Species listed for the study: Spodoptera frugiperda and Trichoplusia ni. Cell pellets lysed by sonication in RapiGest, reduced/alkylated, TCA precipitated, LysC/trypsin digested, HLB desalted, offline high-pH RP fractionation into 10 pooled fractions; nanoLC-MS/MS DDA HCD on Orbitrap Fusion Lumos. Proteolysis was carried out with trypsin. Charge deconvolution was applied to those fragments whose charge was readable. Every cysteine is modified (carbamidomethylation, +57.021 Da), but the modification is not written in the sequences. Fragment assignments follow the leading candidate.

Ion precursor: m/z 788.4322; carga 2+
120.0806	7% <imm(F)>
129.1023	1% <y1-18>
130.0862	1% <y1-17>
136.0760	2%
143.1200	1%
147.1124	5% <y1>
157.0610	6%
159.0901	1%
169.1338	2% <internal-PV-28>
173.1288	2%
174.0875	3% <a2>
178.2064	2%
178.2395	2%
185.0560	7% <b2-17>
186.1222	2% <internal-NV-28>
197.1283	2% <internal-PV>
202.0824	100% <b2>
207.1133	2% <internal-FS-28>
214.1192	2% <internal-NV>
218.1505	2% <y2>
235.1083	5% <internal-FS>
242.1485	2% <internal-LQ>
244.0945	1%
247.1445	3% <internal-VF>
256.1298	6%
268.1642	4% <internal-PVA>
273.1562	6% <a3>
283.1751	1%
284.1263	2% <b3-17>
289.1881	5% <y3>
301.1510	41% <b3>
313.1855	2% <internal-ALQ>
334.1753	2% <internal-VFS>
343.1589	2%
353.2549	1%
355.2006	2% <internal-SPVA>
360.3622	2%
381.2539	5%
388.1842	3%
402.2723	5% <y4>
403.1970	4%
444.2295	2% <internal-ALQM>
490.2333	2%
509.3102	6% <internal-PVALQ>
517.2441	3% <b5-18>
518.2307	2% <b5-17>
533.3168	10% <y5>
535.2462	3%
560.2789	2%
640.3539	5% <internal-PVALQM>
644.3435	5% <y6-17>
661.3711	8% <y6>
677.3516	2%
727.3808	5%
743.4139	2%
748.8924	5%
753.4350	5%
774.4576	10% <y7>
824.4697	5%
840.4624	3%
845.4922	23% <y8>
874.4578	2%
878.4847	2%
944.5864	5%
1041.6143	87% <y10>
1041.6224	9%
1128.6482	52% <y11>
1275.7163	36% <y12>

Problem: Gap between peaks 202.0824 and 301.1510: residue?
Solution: Gap: 99.0686 | Match: valine (V) | Residue mass: 99.0684

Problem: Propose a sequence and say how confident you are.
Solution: SNVFSPVALQMLAAK (99%)

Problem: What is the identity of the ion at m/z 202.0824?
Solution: Peak at m/z 202.0824, assigned b2: the first 2 residues (SN), charge 1+.

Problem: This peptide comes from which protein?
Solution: Polycomb group protein Psc-like (LOC118273308, A0A9R0DQV1, Spodoptera frugiperda), residues 1388 to 1402 (not unique: other genes encoding it, 2).

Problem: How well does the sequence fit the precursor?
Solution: Theory gives m/z 788.4318; the error is then +0.5 ppm.

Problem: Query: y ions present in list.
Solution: y1, y2, y3, y4, y5, y6, y7, y8, y10, y11 and y12.